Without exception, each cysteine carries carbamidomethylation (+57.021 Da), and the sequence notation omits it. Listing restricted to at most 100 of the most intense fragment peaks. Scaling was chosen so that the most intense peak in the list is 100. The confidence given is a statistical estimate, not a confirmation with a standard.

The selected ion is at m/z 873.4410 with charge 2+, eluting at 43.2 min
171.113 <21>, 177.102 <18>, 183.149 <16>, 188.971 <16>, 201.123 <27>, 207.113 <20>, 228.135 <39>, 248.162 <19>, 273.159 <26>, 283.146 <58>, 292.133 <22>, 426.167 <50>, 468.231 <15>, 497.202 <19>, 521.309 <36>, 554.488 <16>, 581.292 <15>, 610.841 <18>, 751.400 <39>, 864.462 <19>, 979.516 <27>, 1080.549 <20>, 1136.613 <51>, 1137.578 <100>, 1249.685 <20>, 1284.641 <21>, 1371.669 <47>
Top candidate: GIGFSFGTDITENFLK 0.99
PTMs: none | Calculated mass: 1744.8672 Da | Error: +0.1 ppm | Explained intensity: 44% | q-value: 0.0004 | Measured neutral mass: 1744.867 Da | Stretches of unproven order: G1-I2, D9-I10, T11-E12, N13-K16
Peak identities:
- 1137.578: y10
- 1371.669: y12
- 228.135: b3
- 751.400: y6
- 521.309: y4
- 979.516: y8
- 1284.641: y11
- 171.113: b2
- 1080.549: y9

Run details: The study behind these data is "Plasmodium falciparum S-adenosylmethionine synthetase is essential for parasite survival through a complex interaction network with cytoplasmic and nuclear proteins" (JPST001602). Sample conditions: organism: Plasmodium falciparum; strain: NF54; extract: streptavidin pull-down of biotinylated proteins; method: nanoLC-MS/MS Orbitrap Exploris 480 DDA positive mode. Enzymatic digestion was performed using trypsin. Fragmentation method: HCD.